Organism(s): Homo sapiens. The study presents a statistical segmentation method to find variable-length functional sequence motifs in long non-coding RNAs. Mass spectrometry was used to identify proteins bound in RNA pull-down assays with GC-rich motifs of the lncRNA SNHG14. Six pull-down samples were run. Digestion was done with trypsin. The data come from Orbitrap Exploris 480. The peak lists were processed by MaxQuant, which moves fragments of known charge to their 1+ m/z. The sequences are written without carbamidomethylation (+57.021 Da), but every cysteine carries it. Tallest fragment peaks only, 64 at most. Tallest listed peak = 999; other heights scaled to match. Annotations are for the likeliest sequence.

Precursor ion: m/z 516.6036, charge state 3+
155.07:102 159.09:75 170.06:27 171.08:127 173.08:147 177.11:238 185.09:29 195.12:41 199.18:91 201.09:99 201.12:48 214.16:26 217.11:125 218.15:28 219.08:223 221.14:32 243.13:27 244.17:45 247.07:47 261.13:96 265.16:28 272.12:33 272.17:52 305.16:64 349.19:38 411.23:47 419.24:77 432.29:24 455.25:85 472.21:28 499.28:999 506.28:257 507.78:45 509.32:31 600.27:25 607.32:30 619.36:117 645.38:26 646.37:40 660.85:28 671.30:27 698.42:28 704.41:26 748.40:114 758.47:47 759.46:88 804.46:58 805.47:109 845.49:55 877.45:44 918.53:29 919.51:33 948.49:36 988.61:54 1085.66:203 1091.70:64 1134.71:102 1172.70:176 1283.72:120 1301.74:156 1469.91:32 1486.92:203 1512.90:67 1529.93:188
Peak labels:
| m/z | ion |
|---|---|
| 218.15 | y2 +AK |
| 432.29 | y4 +TL |
| 646.37 | y6 +DV |
| 759.46 | y7 +L |
| 988.61 | y9 +TK |
| 1085.66 | y10 +P |
| 1172.70 | y11 +S |
| 1301.74 | y12 +E |
| 247.07 | b2 +DM |
| 201.12 | y2-NH3 |
| 1283.72 | y12-H2O |
| 219.08 | a2 |
Candidates: {"DMESPTKLDVTLAK": "very high"}
Modified residues: none | Matched intensity: 21% | Cleavages seen: 8 of 13 | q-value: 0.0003 | Protein match: Microtubule-associated protein 4 (MAP4, P27816) | Organism: Homo sapiens | Measured neutral mass: 1546.789 Da